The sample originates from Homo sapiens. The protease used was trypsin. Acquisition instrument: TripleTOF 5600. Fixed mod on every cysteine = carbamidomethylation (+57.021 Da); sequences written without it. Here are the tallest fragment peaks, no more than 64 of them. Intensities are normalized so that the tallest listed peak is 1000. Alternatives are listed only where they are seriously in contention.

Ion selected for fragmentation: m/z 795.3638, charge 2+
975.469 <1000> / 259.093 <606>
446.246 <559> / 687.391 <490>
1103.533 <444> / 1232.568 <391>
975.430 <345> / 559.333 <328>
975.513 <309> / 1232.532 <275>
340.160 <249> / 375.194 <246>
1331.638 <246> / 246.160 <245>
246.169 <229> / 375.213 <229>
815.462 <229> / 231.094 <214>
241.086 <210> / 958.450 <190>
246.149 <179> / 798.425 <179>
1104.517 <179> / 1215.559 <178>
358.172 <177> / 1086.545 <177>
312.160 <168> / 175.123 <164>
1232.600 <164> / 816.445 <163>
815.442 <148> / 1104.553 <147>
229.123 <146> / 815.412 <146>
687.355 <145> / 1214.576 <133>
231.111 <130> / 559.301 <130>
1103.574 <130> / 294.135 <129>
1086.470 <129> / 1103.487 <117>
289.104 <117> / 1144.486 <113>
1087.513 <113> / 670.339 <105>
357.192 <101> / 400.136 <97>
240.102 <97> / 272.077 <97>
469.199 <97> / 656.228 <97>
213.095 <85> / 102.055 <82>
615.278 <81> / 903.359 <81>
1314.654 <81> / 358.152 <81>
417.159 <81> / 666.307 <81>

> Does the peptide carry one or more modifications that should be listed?
The answer is no.

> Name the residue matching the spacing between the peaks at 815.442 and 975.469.
The spacing of 160.027 matches cysteine (C) with carbamidomethylation, whose residue mass is 160.031.

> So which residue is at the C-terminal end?
R (arginine).

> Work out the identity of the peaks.
ion	m/z
y2 +AR	246.160
y3 +E	375.194
y6 +QLA	687.391
y7 +Q	815.442
y8 +C	975.469
y9 +Q	1103.533
y10 +E	1232.568
y11 +V	1331.638
b2 +EE	259.093
b7	903.359
b9 +QL	1144.486
y3-H2O	357.192
y3-NH3	358.172
y6-NH3	670.339
y7-NH3	798.425
y8-NH3	958.450
y10-H2O	1214.576
y10-NH3	1215.559
b2-H2O	241.086
b4-H2O	469.199
a1	102.055
a2	231.094

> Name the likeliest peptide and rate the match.
* EEVEQCQQLAEAR [99%]